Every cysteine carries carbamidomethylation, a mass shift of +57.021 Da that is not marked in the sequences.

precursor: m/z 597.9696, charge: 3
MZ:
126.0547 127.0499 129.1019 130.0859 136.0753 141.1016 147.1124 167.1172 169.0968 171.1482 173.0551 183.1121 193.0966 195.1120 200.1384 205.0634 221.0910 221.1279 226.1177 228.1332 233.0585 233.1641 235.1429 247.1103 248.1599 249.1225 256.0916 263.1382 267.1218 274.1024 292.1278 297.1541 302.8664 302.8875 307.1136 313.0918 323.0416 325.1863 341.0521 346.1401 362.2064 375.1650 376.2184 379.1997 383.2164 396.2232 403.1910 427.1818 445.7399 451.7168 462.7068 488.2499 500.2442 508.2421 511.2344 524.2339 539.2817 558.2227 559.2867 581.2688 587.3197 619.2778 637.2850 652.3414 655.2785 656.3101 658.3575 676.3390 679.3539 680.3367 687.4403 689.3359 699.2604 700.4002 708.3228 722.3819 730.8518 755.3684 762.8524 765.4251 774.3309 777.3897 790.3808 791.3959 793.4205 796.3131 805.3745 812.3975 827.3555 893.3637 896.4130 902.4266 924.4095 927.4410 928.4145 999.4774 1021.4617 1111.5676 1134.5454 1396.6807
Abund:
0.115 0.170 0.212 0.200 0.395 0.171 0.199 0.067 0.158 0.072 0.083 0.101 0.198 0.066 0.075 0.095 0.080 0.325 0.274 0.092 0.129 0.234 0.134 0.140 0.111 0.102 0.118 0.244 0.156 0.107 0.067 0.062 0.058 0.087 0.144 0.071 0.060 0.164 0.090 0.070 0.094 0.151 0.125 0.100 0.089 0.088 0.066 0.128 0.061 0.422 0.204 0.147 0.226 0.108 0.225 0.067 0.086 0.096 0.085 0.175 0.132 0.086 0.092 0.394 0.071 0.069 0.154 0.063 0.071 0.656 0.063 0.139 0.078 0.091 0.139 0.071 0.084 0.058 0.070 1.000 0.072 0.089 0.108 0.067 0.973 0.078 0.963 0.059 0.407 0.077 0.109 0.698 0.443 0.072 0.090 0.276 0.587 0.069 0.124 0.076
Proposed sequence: no peptide assigned

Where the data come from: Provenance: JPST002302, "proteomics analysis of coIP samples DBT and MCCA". Derived from Mus musculus. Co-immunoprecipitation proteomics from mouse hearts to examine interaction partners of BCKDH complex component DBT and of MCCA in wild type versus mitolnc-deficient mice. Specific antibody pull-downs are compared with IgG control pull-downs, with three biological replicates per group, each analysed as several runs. Conditions of this sample: genotype: wild type; treatment: IgG control pull-down. The protease used was trypsin. These are HCD spectra acquired on Q Exactive.